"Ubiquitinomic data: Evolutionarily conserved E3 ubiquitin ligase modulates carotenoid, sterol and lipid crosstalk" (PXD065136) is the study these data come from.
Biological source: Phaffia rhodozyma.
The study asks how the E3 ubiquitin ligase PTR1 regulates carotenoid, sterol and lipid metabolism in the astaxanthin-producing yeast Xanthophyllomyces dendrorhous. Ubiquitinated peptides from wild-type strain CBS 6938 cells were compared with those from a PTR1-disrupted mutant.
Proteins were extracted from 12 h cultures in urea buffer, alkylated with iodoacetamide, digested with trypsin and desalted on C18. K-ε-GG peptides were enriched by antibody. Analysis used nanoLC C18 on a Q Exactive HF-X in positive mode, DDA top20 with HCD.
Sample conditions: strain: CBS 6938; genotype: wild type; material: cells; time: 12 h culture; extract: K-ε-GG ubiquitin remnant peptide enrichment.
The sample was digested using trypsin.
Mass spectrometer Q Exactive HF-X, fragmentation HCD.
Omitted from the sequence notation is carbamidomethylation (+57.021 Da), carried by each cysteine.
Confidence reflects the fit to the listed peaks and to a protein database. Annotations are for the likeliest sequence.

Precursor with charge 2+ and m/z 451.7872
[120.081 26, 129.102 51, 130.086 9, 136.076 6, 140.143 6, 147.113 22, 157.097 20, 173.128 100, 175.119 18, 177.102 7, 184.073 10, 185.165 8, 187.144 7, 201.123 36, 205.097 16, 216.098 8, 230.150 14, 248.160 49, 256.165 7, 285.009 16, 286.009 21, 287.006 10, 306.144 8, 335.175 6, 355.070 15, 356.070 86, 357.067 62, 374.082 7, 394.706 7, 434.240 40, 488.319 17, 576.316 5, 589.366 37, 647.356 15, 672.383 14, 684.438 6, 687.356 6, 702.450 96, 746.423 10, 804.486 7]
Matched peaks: y1 (175.119), y4 (488.319), y5 (589.366), y6 (702.450), b2 (201.123), y6-H2O (684.438), a2 (173.128)
ID: TVLTSLLR
How sure: 99%
Mods: none
Elemental formula: C40H75N11O12
Calculated mass: 901.5597 Da
Precursor mass error: +0.2 ppm
Bonds covered: 4 of 7
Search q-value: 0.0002
Taxon: Phaffia rhodozyma
Residues the ladder does not order: T1-V2, S5-L7